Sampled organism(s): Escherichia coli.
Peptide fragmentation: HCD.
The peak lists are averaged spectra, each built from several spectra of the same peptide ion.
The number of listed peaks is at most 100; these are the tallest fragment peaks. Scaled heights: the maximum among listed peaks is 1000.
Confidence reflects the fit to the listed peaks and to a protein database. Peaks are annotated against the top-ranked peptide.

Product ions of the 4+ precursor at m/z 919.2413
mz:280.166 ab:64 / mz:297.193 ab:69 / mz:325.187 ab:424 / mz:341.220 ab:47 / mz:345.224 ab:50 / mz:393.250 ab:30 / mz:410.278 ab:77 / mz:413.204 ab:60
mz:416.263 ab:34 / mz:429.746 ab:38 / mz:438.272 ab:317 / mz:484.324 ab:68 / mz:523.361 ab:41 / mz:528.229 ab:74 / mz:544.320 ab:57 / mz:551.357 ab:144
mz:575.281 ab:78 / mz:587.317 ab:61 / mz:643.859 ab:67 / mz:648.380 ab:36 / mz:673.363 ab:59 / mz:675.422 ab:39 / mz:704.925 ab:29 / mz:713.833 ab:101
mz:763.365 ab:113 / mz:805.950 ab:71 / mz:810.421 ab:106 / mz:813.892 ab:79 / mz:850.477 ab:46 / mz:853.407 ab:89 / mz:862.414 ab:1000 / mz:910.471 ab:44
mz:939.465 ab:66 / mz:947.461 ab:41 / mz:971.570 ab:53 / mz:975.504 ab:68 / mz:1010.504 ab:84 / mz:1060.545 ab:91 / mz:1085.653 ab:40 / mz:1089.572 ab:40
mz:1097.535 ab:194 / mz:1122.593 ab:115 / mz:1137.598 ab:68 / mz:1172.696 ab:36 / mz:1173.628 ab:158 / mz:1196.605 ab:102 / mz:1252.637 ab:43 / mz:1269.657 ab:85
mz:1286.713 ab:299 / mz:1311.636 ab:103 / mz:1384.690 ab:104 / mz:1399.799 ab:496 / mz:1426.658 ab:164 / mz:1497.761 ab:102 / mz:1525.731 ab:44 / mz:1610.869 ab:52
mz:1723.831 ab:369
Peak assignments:
y3	345.224
y4	416.263
y5	544.320
y6	673.363
y8	939.465
y9	1010.504
y10	1097.535
y11	1196.605
y12	1311.636
y13	1426.658
y13^2	713.833
y14	1525.731
y14^2	763.365
y15^2	813.892
y16	1723.831
y16^2	862.414
y16^3	575.281
y18^2	975.504
b4	413.204
b9	947.461
b10	1060.545
b11	1173.628
b11^2	587.317
b12	1286.713
b12^2	643.859
b13	1399.799
y16-18^2	853.407
int PTVN(deam)D	528.229
int PTHILI	675.422
Match: DISPQAPTHILIIPN(deam)ILIPTVN(deam)DVSAEHEQALGR
Probability correct: 0.99
Formula: C163H265N43O53
Theoretical neutral mass: 3672.9363 Da
Intensity explained: 64%
Source protein: Purine nucleoside phosphoramidase (hinT, P0ACE7)
Species: Escherichia coli